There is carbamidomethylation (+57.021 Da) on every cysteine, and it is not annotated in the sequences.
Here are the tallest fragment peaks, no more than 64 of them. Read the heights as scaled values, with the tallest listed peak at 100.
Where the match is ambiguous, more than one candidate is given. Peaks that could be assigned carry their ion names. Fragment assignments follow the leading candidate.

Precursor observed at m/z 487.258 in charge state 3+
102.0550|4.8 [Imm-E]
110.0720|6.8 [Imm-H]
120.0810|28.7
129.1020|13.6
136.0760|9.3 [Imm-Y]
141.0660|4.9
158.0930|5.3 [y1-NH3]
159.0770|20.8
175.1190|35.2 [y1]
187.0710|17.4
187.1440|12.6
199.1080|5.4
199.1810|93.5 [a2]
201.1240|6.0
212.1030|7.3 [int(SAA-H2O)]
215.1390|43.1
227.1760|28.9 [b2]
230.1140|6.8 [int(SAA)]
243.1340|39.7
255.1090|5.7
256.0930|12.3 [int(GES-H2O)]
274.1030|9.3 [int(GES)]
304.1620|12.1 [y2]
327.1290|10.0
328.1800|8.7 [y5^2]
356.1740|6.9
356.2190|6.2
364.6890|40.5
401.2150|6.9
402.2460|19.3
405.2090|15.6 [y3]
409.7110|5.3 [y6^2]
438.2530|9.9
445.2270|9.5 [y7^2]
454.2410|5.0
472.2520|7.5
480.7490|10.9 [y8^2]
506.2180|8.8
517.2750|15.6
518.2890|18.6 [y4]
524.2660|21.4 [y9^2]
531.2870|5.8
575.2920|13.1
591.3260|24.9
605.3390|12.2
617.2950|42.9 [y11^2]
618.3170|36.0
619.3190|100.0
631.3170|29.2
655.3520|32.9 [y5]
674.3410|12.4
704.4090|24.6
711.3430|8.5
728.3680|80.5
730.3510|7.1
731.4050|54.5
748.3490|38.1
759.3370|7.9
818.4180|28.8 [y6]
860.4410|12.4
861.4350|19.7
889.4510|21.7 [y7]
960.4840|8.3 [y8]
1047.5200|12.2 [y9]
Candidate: LLGESAAYHITER
Confidence in the match: 99%
Close rivals: n/a
Mods: none
Bonds covered: 10 of 12
Protein match: Amino acid adenylation domain protein (C7S16_0597, A0AAW9D4U0)
Protein positions: 29-41
Taxon: Burkholderia thailandensis
Observed mass: 1458.752 Da
Order taken from the database: G3-E4

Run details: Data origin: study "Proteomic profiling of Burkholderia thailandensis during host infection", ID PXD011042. Species listed for the study: Homo sapiens and Burkholderia thailandensis. Click reaction with biotin-alkyne and streptavidin enrichment; short SDS-PAGE lane cut into 10 bands, in-gel trypsin digestion; nanoLC C18 coupled to Q Exactive, data-dependent top-15, label-free spectral counting. The sample: extract: total lysate (input); fraction: gel band 9. Cleaved with trypsin. The instrument used was Q Exactive.